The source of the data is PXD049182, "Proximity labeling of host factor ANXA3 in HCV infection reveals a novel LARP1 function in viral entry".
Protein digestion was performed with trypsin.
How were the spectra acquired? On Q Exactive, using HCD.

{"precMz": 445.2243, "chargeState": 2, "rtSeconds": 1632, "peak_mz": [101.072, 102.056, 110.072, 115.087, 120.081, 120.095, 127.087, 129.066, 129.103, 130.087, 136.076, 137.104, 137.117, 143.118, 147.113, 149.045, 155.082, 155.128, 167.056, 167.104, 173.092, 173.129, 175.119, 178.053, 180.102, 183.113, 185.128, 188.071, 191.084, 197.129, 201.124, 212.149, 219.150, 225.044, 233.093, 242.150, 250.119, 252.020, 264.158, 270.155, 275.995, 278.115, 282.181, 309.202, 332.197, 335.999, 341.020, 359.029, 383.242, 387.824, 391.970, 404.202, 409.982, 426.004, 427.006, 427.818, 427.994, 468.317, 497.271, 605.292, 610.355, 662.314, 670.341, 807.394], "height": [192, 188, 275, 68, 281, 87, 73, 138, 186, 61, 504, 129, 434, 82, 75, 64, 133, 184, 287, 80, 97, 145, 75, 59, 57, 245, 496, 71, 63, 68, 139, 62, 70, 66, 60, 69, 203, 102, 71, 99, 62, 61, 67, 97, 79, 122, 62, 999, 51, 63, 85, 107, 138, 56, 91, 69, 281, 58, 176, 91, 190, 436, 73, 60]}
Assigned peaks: {"y1 +R(+10)": 185.128, "y5": 605.292, "y6 +G": 662.314, "b2 +GA": 129.066, "a2": 101.072, "imm F": 120.081}
Best candidate: GAVGGTFDR(+10), 0.99
Modifications: a heavy SILAC label on R9
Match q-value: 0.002
Protein: Bifunctional coenzyme A synthase (COASY, Q13057)